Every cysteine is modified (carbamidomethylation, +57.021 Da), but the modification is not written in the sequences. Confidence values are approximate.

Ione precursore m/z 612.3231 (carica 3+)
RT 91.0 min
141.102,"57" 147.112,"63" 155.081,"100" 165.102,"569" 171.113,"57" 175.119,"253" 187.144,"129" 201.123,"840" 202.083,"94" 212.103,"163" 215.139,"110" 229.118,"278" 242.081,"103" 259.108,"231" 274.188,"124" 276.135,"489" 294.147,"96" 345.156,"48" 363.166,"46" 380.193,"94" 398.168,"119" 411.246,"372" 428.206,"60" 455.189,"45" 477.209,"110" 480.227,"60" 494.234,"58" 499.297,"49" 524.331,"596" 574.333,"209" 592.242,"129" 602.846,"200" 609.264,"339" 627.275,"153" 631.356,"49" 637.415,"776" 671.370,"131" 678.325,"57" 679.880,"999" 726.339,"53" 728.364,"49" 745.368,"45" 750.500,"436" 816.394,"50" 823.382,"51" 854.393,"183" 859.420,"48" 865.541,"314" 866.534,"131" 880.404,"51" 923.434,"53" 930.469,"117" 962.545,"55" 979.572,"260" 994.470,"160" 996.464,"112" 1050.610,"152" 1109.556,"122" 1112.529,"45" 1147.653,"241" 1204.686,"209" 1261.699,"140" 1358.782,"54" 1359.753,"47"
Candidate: FQSNPGGPANDIILHVR (99%)
Formula: C81H127N25O24; Monoisotopic mass: 1833.9486 Da; Precursor error: -0.6 ppm; Precursor neutral mass: 1833.947 Da
Interpreted peaks: 175.119 = y1; 274.188 = y2; 411.246 = y3; 524.331 = y4; 637.415 = y5; 750.500 = y6; 979.572 = y8; 1050.610 = y9; 1147.653 = y10; 574.333 = y10^2; 1204.686 = y11; 602.846 = y11^2; 1261.699 = y12; 631.356 = y12^2; 679.880 = y13^2; 276.135 = b2; 363.166 = b3; 477.209 = b4; 962.545 = y8-NH3; 671.370 = y13-NH3^2; 259.108 = b2-NH3; 345.156 = b3-H2O; 155.081 = PG internal; 201.123 = DI-CO internal; 202.083 = SN internal; 212.103 = NP internal; 229.118 = DI internal; 380.193 = PGGPA internal; 398.168 = PAND internal; 494.234 = PGGPAN internal

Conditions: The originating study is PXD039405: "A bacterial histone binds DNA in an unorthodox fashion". Sample details: organism: Bdellovibrio bacteriovorus; material: cells; extract: whole cell extract; method: Q Exactive, HCD, 120 min gradient. Enzyme used for proteolysis: trypsin. Fragmentation type: HCD.